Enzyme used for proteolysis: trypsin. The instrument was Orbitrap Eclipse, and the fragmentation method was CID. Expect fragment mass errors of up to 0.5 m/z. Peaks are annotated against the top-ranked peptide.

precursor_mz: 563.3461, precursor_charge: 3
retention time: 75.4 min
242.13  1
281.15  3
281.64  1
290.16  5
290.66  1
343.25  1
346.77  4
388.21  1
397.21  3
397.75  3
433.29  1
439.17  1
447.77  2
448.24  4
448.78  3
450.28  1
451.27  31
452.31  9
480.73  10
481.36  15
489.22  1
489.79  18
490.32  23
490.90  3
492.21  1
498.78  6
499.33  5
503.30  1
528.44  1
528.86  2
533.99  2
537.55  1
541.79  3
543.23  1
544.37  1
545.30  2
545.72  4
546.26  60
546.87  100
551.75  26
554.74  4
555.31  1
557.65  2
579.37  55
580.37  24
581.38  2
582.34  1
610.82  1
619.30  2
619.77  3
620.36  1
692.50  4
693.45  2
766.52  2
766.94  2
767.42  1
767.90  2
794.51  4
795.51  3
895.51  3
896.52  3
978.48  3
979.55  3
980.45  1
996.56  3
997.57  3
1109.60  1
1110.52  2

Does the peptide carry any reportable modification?
Yes. Modification entry: a TMTpro tag on the N-terminus and a TMTpro tag on K9.

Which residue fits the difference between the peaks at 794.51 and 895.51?
Observed 101.00, residue mass 101.05, matched to threonine (T).

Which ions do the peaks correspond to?
y1 (451.27), y2 (579.37), y2 2+ (290.16), y3 (692.50), y3 2+ (346.77), y4 2+ (397.21), b4 (794.51), b5 (895.51), b6 (996.56), b6 2+ (498.78), b6-H2O (978.48), b6-H2O 2+ (489.79), b7-H2O 2+ (546.26), y1 13C (452.31), y2 13C (580.37), y3 13C (693.45), b4 13C (795.51)

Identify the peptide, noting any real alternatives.
(tmtpro)-QTFLTTLQK(tmtpro)
Confidence: near certain, 98%

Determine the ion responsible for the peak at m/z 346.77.
The signal at m/z 346.77 corresponds to y3 2+, namely the last 3 residues (LQK), charge 2+.

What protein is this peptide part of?
Small ribosomal subunit protein bS1 (KY5_1952c, A0A291Q595), residues 203 to 211; number of other genes with the same peptide: 1.

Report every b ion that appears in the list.
b4, b5 and b6.

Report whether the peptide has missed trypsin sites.
No site was missed.